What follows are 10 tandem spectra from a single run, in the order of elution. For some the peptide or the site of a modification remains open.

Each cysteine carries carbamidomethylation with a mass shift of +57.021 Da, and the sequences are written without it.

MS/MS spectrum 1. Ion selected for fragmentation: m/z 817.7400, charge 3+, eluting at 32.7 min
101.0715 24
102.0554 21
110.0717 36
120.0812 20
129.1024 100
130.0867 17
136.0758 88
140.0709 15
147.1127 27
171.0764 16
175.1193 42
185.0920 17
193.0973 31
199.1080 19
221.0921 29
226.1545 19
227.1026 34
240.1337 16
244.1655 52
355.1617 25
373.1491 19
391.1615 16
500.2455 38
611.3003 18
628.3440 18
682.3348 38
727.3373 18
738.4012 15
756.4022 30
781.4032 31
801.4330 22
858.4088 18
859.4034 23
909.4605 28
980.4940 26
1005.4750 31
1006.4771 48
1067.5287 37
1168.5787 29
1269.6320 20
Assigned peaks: 175.12 (y1+ +R); 611.30 (y4+ +CLY); 682.33 (y5+ +A); 781.40 (y6+ +V); 909.46 (y7+ +Q); 980.49 (y8+ +A); 1067.53 (y9+ +S); 1168.58 (y10+ +T); 1269.63 (y11+ +T); 500.25 (b4+); 628.34 (b5+ +K); 756.40 (b6+ +Q); 738.40 (b6-H2O+); 199.11 (int PE-CO); 227.10 (int PE); 355.16 (int QPE); 101.07 (imm Q); 102.06 (imm E); 136.08 (imm Y)
Top hit: VREDKQPEQATTSAQVACLYR picked at isotope +1 0.85; else VREDKQPEQ[+0.9840]ATTSAQVACLYR 0.05
The extra dalton could be deamidation or an isotope peak.
Molecular formula: C102H168N32O36S; Calculated monoisotopic mass: 2449.2020 Da; Bond coverage: 12 of 20; Source protein: DNA ligase 1 (LIG1, P18858); Location: 878-898

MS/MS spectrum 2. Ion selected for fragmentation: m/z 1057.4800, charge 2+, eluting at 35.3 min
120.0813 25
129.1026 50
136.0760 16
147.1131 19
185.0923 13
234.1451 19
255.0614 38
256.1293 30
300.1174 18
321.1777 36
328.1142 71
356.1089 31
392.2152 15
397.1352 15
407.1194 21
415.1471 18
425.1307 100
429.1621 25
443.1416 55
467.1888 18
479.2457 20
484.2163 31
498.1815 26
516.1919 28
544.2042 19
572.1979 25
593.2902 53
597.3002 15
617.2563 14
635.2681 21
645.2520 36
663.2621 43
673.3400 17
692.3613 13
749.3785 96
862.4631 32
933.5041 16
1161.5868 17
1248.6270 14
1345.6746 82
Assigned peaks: 147.11 (y1+ +K); 234.15 (y2+ +S); 321.18 (y3+ +S); 392.22 (y4+ +A); 479.25 (y5+ +S); 593.29 (y6+ +N); 692.36 (y7+ +V); 749.38 (y8+ +G); 862.46 (y9+ +I); 933.50 (y10+ +A); 1161.59 (y13+ +GGN); 1248.63 (y14+ +S); 1345.67 (y15+ +P); 673.34 (y15++); 129.10 (y1-H2O+); 484.22 (int PSGGNA); 120.08 (imm F)
Top hit: [+42.0106]-M[+15.9949]EDTSFPSGGNAIGVNSASSK 0.90
Molecular formula: C86H136N24O36S; Calculated monoisotopic mass: 2112.9270 Da; Bond coverage: 13 of 20; Source protein: Protein enabled homolog (ENAH, Q8N8S7); Location: 407-427

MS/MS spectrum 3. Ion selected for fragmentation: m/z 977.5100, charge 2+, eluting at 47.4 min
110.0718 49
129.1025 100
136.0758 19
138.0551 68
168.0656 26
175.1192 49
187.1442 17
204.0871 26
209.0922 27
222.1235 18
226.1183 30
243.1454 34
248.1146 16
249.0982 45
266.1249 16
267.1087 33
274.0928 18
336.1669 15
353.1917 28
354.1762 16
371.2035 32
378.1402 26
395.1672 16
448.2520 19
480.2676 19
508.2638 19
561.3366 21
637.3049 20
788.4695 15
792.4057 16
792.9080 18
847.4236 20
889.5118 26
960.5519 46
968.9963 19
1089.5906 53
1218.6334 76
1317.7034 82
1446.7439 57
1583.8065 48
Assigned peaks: 175.12 (y1+ +R); 448.25 (y4+ +TAT); 561.34 (y5+ +L); 788.47 (y7+ +NI); 889.51 (y8+ +T); 960.55 (y9+ +A); 1089.59 (y10+ +E); 1218.63 (y11+ +E); 1317.70 (y12+ +V); 1446.74 (y13+ +E); 1583.81 (y14+ +H); 792.41 (y14++); 243.15 (b2+ +NK); 371.20 (b3+ +Q); 508.26 (b4+ +H); 637.30 (b5+ +E); 847.42 (y15-H2O++); 226.12 (b2-NH3+); 353.19 (b3-H2O+); 354.18 (b3-NH3+); 480.27 (a4+); 969.00 (prec-NH3++); 249.10 (int HE-H2O); 266.12 (int QH); 267.11 (int HE); 395.17 (int QHE); 110.07 (imm H); 792.91 (y14++ isotope)
Top hit: NKQHEVEEATNILTATR 0.90
Molecular formula: C81H136N26O30; Calculated monoisotopic mass: 1952.9916 Da; Bond coverage: 12 of 16; Source protein: Arf-GAP with coiled-coil, ANK repeat and PH domain-containing protein 2 (ACAP2, Q15057); Location: 147-163

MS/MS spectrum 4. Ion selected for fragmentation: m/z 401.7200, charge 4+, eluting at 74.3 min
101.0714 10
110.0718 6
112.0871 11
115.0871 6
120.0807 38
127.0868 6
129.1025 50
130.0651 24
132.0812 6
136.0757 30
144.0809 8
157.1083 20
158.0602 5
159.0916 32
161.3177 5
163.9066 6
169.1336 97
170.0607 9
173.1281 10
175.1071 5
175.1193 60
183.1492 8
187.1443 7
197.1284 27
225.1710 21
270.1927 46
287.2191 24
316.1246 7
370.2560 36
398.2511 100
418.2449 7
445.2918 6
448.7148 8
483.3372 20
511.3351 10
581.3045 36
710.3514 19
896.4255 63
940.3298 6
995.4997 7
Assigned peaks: 175.12 (y1+ +R); 418.24 (y3+ +KD); 581.30 (y4+ +Y); 710.35 (y5+ +E); 896.43 (y6+ +W); 448.71 (y6++); 995.50 (y7+ +V); 270.19 (b2+ +RL); 398.25 (b3+ +Q); 511.34 (b4+ +L); 157.11 (y1-H2O+); 127.09 (b2-NH3++); 370.26 (a3+); 483.34 (a4+); 169.13 (int PV-CO); 197.13 (int PV); 101.07 (imm Q); 112.09 (imm R-NH3); 136.08 (imm Y); 159.09 (imm W)
Top hit: RLQLPVWEYKDR picked at isotope +1 0.90
Molecular formula: C74H115N21O19; Calculated monoisotopic mass: 1601.8678 Da; Bond coverage: 9 of 11; Source protein: ATP-dependent RNA helicase DHX15 (DHX15, O43143); Location: 134-145

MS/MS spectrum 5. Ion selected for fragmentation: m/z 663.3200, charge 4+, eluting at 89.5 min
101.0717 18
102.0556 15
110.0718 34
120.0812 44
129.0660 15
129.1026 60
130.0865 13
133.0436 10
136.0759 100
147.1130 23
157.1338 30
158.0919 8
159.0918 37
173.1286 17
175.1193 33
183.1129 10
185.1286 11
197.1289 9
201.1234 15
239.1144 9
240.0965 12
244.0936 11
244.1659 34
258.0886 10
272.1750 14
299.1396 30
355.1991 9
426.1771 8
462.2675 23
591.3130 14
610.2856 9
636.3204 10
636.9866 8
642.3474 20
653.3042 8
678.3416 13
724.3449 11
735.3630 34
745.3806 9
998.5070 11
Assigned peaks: 175.12 (y1+ +R); 462.27 (y4+ +SSL); 591.31 (y5+ +E); 678.34 (y6+ +S); 735.36 (y7+ +G); 158.09 (y1-NH3+); 239.11 (b2-H2O+); 240.10 (b2-NH3+); 426.18 (b3-NH3+); 653.30 (b5-H2O+); 724.34 (b6-H2O+); 101.07 (a1+); 157.13 (int AI-CO); 173.13 (int SL-CO); 183.11 (int SL-H2O); 185.13 (int AI); 201.12 (int SL); 102.06 (imm E); 110.07 (imm H); 136.08 (imm Y); 159.09 (imm W)
Top hit: QQWIDAIEQHKTESGYGSESSLR picked at isotope +1 0.60; else anything else 0.40

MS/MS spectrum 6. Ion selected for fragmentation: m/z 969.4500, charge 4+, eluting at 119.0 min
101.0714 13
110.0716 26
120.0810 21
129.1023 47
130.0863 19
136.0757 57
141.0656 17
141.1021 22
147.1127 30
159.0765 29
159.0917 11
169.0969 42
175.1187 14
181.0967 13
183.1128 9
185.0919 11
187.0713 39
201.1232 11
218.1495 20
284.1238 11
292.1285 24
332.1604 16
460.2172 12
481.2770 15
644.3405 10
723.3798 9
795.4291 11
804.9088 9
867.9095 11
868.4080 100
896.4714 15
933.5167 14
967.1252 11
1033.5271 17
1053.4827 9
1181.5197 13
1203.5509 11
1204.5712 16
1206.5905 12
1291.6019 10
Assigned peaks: 147.11 (y1+ +K); 218.15 (y2+ +A); 795.43 (y7+); 896.47 (y8+ +T); 1033.53 (y9+ +H); 723.38 (y12++ +KFH); 804.91 (y13++ +Y); 187.07 (b2+ +GE); 129.10 (y1-H2O+); 130.09 (y1-NH3+); 201.12 (y2-NH3+); 159.08 (a2+); 284.12 (int DPA); 332.16 (int PAY); 460.22 (int PAYQ); 101.07 (imm Q); 110.07 (imm H); 120.08 (imm F); 136.08 (imm Y)
Top hit: GESDPAYQQYQDAANNLREDYKFHHTFSTEIAK picked at isotope +1 0.80; else anything else 0.20

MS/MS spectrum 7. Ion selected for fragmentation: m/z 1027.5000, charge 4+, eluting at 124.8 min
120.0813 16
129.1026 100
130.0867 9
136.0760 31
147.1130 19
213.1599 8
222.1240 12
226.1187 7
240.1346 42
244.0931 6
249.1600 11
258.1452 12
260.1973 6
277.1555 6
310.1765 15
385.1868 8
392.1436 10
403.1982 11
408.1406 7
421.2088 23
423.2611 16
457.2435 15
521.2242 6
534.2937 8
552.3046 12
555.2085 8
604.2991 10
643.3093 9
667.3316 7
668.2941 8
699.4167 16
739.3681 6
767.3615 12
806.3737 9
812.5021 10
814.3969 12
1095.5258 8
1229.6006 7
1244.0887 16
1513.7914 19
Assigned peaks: 147.11 (y1+ +K); 310.18 (y2+ +Y); 457.24 (y3+ +F); 643.31 (y5+ +GE); 806.37 (y6+ +Y); 1244.09 (y20++); 258.15 (b2+ +EK); 421.21 (b3+ +Y); 534.29 (b4+ +I); 129.10 (y1-H2O+); 130.09 (y1-NH3+); 240.13 (b2-H2O+); 403.20 (b3-H2O+); 244.09 (int DQ); 249.16 (int YI-CO); 277.16 (int YI); 120.08 (imm F); 136.08 (imm Y)
Top hit: EKYIDQEELNKTKPIWTRNPDDITNEEYGEFYK picked at isotope +1 0.90
Molecular formula: C184H273N45O62; Calculated monoisotopic mass: 4104.9593 Da; Bond coverage: 9 of 32; Source protein: Heat shock protein HSP 90-alpha (HSP90AA1, P07900); Location: 282-314

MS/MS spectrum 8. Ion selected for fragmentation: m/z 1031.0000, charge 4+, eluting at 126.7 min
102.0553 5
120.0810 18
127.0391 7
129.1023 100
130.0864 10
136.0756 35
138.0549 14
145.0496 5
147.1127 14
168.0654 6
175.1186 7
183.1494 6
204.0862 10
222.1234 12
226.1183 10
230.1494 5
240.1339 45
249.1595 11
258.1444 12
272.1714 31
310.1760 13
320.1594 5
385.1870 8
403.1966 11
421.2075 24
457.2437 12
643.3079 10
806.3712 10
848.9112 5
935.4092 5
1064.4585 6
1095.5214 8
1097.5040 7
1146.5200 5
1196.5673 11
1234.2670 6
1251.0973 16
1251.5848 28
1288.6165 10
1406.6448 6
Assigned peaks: 147.11 (y1+ +K); 310.18 (y2+ +Y); 457.24 (y3+ +F); 643.31 (y5+ +GE); 806.37 (y6+ +Y); 935.41 (y7+ +E); 1064.46 (y8+ +E); 1406.64 (y11+ +ITQ); 258.14 (b2+ +EK); 421.21 (b3+ +Y); 129.10 (y1-H2O+); 130.09 (y1-NH3+); 240.13 (b2-H2O+); 403.20 (b3-H2O+); 102.06 (a1+); 230.15 (a2+); 120.08 (imm F); 136.08 (imm Y)
Top hit: EKYIDQEELNKTKPIWTRNPDDITQEEYGEFYK picked at isotope +1 0.35; else EKYIDQEELNKTKPIWTRN[+0.9840]PDDITQEEYGEFYK 0.30; else EKYIDQEELN[+0.9840]KTKPIWTRNPDDITQEEYGEFYK 0.10; else EKYIDQEELNKTKPIWTRNPDDITQ[+0.9840]EEYGEFYK 0.05; else anything else 0.20
Source protein: Heat shock protein HSP 90-beta (HSP90AB1, P08238); Location: 274-306

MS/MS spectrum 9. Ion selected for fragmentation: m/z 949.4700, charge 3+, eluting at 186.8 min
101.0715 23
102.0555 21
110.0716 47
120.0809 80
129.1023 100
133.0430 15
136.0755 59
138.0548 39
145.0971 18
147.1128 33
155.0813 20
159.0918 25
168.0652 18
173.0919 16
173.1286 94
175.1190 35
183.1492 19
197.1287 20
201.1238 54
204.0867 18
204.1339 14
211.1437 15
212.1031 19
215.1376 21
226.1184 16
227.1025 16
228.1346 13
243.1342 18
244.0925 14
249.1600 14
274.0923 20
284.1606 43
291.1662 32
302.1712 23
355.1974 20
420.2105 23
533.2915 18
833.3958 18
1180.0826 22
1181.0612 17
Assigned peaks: 147.11 (y1+ +K); 204.13 (y2+ +G); 291.17 (y3+ +S); 420.21 (y4+ +E); 533.29 (y5+ +I); 833.40 (y8+ +GNE); 1180.08 (y21++); 201.12 (b2+ +SL); 302.17 (b3+ +T); 129.10 (y1-H2O+); 284.16 (b3-H2O+); 355.20 (b4-H2O+); 173.13 (a2+); 102.06 (imm E); 133.04 (imm C(cam))
Top hit: SLTANPELIDRLACLSEEGNEIESGK picked at isotope +1 0.90
Molecular formula: C118H197N33O46S; Calculated monoisotopic mass: 2844.3811 Da; Bond coverage: 9 of 25; Source protein: Exosome complex exonuclease RRP44 (DIS3, Q9Y2L1); Location: 200-225

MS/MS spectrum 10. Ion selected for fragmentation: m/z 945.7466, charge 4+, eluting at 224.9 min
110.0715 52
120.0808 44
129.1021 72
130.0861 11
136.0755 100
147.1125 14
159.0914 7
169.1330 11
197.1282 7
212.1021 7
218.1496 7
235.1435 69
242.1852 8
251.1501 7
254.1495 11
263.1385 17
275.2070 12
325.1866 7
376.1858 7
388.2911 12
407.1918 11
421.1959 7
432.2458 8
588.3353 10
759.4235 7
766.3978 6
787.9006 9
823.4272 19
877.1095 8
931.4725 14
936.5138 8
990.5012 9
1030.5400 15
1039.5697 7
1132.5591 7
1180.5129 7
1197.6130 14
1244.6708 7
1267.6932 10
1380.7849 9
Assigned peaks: 147.11 (y1+ +K); 275.21 (y2+ +K); 388.29 (y3+ +L); 1267.69 (y10+); 1380.78 (y11+ +L); 759.42 (y12++ +H); 263.14 (b2+ +YV); 787.90 (b15++); 990.50 (b18++ +YLE); 129.10 (y1-H2O+); 130.09 (y1-NH3+); 235.14 (a2+); 242.19 (int LK); 251.15 (int HL); 376.19 (int DIF); 421.20 (int PWH); 110.07 (imm H); 120.08 (imm F); 136.08 (imm Y); 159.09 (imm W)
Top hit: YVDQGGNKRPGAFAIYLEPWHLDIFEFLDLKK 0.90
Molecular formula: C180H263N43O47; Calculated monoisotopic mass: 3778.9512 Da; Bond coverage: 9 of 31; Source protein: Ribonucleoside-diphosphate reductase large subunit (RRM1, P23921); Location: 285-316

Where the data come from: Species sampled: Homo sapiens. Cultured ZR-75-1 cells fractionated into cytoplasmic fraction, proteins digested with trypsin, label-free LC-MS/MS on a Q Exactive; duplicate injections per sample. Sample details: strain: ZR-75-1; material: cultured breast cancer cells; health: breast carcinoma cell line; method: label-free LC-MS/MS, Q Exactive. The proteins underwent trypsin digestion. The technique used to fragment the peptides was HCD.